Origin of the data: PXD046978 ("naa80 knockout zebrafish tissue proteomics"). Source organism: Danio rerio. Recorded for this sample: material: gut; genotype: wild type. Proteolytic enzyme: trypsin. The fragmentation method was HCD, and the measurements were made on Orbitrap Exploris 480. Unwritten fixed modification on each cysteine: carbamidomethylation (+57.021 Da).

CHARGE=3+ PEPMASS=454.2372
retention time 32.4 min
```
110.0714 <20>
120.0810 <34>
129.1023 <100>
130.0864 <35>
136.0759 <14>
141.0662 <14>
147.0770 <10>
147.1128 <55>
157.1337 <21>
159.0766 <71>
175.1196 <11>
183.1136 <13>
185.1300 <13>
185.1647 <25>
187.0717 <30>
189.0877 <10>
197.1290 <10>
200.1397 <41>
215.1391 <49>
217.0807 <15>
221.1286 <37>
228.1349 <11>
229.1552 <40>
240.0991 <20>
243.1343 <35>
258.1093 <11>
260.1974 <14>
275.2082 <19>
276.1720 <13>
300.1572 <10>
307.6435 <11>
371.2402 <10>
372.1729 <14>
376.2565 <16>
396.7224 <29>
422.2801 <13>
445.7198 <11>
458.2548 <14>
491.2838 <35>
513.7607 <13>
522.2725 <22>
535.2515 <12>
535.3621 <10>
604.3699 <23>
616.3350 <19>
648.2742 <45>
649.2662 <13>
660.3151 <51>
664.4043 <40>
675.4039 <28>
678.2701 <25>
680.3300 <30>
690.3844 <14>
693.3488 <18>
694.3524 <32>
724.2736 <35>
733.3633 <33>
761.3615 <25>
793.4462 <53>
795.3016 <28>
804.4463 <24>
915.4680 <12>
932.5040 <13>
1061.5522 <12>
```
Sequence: DAIEQEAIDTKK
Certainty: secure
PTMs: none; Explained intensity: 32%; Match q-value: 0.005; From protein: chitinase (chia.1, Q7ZVF1); Position in protein: 165-176; Order taken from the database: D1-A2
Assignments: 129.1023: y1-H2O | 159.0766: a2 | 147.1128: y1 | 491.2838: y4 | 130.0864: y1-NH3 | 187.0717: b2 | 675.4039: y6 | 804.4463: y7 | 604.3699: y5 | 522.2725: y9-H2O++ | 275.2082: y2 | 376.2565: y3 | 932.5040: y8 | 915.4680: y8-NH3 | 1061.5522: y9 | 300.1572: b3